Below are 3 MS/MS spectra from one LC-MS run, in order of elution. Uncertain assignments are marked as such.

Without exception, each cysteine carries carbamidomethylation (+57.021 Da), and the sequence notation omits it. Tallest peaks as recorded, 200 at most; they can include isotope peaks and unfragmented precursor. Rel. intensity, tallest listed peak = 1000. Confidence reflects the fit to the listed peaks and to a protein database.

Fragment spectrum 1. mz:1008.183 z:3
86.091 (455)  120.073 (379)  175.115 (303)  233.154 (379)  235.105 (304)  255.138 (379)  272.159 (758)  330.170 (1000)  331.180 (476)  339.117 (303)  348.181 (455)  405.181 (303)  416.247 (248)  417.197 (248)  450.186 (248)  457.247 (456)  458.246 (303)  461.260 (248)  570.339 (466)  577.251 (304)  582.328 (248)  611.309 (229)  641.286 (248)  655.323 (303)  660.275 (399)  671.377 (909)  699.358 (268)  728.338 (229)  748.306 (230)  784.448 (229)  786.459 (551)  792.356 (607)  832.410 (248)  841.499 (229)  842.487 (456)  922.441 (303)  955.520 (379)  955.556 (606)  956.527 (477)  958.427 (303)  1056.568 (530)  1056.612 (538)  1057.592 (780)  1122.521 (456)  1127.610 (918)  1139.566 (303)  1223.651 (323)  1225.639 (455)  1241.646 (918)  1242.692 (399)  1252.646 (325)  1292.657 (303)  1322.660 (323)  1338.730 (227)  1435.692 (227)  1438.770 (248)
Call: LSFISKDFSNISLDTLNATNGLTLNAPR
Estimated confidence: 0.80
Lower-ranked matches: LSFISQDFSNISLDTLNATNGLTLNAPR (prob. 0.10)
Different peptides fit this precursor.
Fragment assignments (best match):
  175.115 y1
  272.159 internal GLT
  417.197 internal SLDT
  457.247 y4
  570.339 y5
  671.377 y6
  955.520 y9
  1056.568 y10
  1122.521 b10-NH3
  1127.610 y11
  1139.566 b10
  1223.651 y12-H2O
  1241.646 y12
  1252.646 b11
  1322.660 b12-NH3
  1438.770 y14-NH3

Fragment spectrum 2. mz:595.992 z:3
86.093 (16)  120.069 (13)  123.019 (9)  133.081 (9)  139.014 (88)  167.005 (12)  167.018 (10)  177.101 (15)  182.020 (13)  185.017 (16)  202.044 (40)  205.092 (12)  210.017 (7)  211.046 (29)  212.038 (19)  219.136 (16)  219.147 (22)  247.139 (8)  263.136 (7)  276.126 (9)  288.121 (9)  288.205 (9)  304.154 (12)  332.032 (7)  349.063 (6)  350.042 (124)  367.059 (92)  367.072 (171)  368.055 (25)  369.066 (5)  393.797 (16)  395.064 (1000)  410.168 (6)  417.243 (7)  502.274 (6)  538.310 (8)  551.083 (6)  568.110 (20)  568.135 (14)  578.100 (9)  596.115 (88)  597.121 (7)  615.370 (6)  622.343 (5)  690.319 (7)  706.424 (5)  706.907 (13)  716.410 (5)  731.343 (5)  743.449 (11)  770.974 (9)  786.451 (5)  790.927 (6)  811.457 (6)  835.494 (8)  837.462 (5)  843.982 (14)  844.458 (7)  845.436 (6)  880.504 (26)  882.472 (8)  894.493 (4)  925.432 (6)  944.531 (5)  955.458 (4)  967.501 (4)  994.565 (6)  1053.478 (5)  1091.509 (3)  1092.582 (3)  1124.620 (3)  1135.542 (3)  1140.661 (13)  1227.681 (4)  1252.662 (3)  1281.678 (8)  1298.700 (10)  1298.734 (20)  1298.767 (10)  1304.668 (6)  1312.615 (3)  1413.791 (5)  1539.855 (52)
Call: VFGAIASFLHQVVELR
Estimated confidence: 0.90
Lower-ranked matches: none found
Modified residues: none | Matched intensity: 8% | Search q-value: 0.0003 | Species: Helicobacter pylori
Fragment assignments:
  219.147 a2
  288.205 y2
  417.243 y3
  706.424 y12^2
  743.449 y6
  843.982 y15^2
  880.504 y7
  1140.661 y9
  1227.681 y10
  1298.734 y11
  1539.855 y14

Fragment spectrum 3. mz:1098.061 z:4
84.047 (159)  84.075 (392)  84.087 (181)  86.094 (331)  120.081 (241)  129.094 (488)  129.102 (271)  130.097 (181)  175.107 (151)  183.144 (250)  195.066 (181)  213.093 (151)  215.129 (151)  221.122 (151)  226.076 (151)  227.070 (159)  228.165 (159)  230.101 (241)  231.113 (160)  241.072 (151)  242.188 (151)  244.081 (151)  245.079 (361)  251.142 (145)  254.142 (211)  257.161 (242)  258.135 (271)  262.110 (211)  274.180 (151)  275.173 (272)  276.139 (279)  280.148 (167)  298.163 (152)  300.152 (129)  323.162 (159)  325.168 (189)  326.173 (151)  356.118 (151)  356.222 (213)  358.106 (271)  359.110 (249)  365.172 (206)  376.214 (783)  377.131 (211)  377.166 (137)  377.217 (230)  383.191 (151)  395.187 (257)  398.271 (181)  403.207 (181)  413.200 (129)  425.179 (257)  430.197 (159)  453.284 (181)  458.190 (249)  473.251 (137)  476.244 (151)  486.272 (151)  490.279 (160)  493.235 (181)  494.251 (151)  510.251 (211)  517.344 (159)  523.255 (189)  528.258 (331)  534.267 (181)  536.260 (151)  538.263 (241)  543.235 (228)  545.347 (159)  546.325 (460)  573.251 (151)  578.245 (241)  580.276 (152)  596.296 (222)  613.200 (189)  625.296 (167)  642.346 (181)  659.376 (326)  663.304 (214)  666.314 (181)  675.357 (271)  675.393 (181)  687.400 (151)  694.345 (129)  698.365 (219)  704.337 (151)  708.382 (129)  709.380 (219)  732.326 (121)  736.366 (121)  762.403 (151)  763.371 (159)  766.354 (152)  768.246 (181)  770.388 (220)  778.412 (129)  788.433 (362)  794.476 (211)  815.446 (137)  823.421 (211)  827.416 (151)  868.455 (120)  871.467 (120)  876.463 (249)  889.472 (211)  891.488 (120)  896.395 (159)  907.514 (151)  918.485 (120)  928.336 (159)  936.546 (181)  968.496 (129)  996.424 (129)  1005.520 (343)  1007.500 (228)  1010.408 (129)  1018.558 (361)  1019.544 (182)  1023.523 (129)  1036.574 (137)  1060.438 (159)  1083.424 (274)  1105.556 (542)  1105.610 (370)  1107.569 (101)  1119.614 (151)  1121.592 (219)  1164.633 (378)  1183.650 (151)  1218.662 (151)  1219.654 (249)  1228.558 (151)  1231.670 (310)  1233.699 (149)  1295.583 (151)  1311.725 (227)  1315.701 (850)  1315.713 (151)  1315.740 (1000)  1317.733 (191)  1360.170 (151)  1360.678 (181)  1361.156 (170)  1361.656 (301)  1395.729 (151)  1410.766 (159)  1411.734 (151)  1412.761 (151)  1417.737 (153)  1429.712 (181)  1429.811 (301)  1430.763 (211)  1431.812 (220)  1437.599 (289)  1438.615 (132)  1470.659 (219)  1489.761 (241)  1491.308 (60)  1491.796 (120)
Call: KVGIFNYITQFVNIHQEEEDENALKNPLSETLEGLTQK
Estimated confidence: 0.90
Lower-ranked matches: none found
Modified residues: none | Matched intensity: 28% | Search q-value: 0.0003
Fragment assignments:
  86.094 imm. L/I
  120.081 imm. F
  129.102 y1-H2O
  228.165 b2
  257.161 y2-H2O
  275.173 y2
  300.152 internal LEG
  376.214 y3
  377.217 y3+i
  398.271 b4
  403.207 b7-NH3^2
  425.179 internal FNY
  476.244 internal TQFV
  517.344 a5
  538.263 internal IFNY
  545.347 b5
  546.325 y5
  642.346 b6-NH3
  659.376 b6
  675.357 y6
  788.433 y7
  871.467 y16^2
  918.485 b8-NH3
  1018.558 y9
  1019.544 b9-NH3
  1036.574 b9
  1105.556 y10
  1164.633 b10
  1218.662 y11
  1311.725 b11
  1315.701 y12
  1360.170 b23^2
  1360.678 b23^2+i
  1410.766 b12
  1411.734 y13-H2O

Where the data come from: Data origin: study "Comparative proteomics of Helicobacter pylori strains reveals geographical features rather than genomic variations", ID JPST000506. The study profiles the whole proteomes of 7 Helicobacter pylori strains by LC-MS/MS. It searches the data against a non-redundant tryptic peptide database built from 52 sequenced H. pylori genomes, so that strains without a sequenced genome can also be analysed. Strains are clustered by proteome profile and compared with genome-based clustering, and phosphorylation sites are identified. Digestion enzyme: trypsin.